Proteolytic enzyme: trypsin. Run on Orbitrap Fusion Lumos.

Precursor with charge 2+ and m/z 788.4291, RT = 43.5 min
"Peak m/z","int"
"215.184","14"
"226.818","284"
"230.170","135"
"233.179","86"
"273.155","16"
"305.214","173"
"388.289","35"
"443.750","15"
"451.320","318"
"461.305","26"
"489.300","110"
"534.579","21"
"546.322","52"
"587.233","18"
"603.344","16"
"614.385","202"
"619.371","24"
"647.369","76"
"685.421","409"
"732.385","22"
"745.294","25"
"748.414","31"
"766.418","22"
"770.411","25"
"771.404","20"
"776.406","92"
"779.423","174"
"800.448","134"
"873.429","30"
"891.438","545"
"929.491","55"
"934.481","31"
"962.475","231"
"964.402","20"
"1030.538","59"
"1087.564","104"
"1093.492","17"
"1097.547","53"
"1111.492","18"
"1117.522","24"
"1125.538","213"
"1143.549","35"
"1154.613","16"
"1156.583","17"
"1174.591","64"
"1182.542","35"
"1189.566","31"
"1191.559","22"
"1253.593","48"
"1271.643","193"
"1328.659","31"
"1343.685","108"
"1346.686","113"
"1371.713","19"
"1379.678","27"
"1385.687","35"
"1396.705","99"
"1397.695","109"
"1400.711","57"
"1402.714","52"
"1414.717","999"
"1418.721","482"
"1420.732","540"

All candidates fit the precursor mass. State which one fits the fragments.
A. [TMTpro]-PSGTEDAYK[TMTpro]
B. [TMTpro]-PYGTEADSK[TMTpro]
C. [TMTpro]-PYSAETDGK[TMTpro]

Answer: A ([TMTpro]-PSGTEDAYK[TMTpro]).

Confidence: secure, 99%
Fragment matches:
305.214,intact tag
451.320,y1
461.305,a2
489.300,b2
546.322,b3
614.385,y2
619.371,a4
647.369,b4
685.421,y3
748.414,a5
776.406,b5
779.423,prec-H2O++
800.448,y4
873.429,b6-H2O
891.438,b6
929.491,y5
934.481,a7
962.475,b7
1030.538,y6
1087.564,y7
1097.547,a8
1125.538,b8
1156.583,y8-H2O
1174.591,y8